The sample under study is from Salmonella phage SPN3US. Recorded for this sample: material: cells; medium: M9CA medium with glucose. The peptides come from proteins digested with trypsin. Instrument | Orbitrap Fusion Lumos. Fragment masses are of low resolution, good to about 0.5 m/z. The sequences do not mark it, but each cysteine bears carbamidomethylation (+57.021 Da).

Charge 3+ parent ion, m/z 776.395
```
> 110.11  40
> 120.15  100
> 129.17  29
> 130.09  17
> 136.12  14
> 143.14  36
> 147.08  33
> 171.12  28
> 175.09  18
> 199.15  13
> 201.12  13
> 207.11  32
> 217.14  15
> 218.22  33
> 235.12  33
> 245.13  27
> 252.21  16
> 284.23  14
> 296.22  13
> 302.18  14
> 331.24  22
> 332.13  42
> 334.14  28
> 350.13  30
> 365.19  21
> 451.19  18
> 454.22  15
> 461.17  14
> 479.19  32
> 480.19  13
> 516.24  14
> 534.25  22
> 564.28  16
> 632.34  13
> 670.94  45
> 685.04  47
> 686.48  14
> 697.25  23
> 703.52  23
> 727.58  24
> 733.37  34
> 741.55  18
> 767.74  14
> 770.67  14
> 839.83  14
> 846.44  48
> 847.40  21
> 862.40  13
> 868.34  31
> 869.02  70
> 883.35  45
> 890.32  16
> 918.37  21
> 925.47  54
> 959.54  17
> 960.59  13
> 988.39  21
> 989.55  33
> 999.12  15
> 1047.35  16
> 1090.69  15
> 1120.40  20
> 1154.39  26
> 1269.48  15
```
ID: FSDEIGGHLMSGHIITTAEIAK (confident, 99%)
Mods: none | Molecular formula: C102H163N27O33S | Monoisotopic mass: 2326.1627 Da | Share of listed intensity explained: 56% | Cleavages seen: 13 of 21 | Precursor neutral mass: 2326.163 Da | Residues whose order the peaks leave open: G6-L9, M10-H13, T17-E19
Labelled peaks: immonium H = 110.11, immonium F = 120.15, y1-18 = 129.17, y1 = 147.08, y2-17 = 201.12, a2 = 207.11, b2-18 = 217.14, y2 = 218.22, b2 = 235.12, y3 = 331.24, b3-18 = 332.13, b3 = 350.13, b4-18 = 461.17, b4 = 479.19, b4 isotope = 480.19, a5 = 564.28, y6 = 632.34, b13^2+ = 685.04, y13^2+ = 686.48, y7 = 733.37, b14^2+ = 741.55, precursor-18^3+ = 770.67, y8 = 846.44, y8 isotope = 847.40, y17^2+ = 868.34, y18^2+ or b18-18^2+ = 925.47, y9 = 959.54, y9 isotope = 960.59, y19^2+ = 989.55, b19^2+ = 999.12, y20^2+ = 1047.35, y21^2+ = 1090.69